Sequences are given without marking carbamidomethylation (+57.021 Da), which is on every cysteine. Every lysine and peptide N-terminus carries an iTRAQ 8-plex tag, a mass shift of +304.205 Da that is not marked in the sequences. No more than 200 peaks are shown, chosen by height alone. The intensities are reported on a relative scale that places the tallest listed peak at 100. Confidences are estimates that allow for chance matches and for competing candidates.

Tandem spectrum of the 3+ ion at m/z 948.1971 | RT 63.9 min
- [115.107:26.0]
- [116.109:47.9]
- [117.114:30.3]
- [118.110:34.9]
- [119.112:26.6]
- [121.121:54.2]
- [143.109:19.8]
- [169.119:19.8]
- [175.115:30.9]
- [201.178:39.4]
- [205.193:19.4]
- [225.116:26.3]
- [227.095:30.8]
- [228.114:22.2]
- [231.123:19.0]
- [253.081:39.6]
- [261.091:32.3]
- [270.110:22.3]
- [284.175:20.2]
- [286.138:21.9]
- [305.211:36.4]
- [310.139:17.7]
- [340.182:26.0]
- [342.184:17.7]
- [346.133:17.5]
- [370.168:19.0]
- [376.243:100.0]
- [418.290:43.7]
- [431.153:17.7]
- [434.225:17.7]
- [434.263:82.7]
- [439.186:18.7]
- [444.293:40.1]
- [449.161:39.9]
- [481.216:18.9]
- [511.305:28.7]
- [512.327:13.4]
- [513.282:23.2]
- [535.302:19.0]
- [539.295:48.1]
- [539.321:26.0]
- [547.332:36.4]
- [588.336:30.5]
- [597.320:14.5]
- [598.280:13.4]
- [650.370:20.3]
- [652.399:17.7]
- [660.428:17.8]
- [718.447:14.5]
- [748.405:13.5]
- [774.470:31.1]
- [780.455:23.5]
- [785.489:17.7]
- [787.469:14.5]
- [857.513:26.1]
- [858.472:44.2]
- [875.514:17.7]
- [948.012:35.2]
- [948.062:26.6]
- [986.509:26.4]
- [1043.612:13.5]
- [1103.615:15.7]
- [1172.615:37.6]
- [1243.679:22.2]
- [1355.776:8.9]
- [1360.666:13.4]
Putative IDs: {"EIINTIDGIGGLGIGEGAPEIVTGSR": 0.90}
PTMs: only the fixed ones
Calculated mass: 2841.5391 Da
Error: +10.7 ppm
Explained intensity: 35%
Bond coverage: 9 of 25
Protein: Dynein axonemal assembly factor 10 (Dnaaf10, A0ABK0LB32)
Residues: 122-147
Precursor neutral mass: 2841.569 Da
Peak labels: b1 = 434.263, reporter ion = 121.121, reporter ion = 116.109, y8 = 858.472, y12 = 1172.615, whole tag = 305.211, b2 = 547.332, reporter ion = 118.110, b4 = 774.470, reporter ion = 117.114, reporter ion = 119.112, y10 = 986.509, b5-H2O = 857.513, reporter ion = 115.107, IDG internal = 286.138, b3 = 660.428, b5 = 875.514, b7 = 1103.615, y16-NH3^2+ = 748.405

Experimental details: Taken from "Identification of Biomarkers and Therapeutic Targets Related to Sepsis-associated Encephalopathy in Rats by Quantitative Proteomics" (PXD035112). The biological source of the sample is Rattus norvegicus. The study looks for brain proteins altered in sepsis-associated encephalopathy in a rat model. Rats got cecal ligation and puncture (CLP) or sham surgery, whole brains were taken 24 h later, and pooled brain lysates from both groups were compared by isobaric-labelled quantitative proteomics. Experimental condition: strain: Sprague-Dawley; material: whole brain tissue; time: 24 h after surgery; mixed groups: cecal ligation and puncture sepsis and sham surgery. Peptides were generated by digestion with trypsin. Acquisition was done on TripleTOF 5600.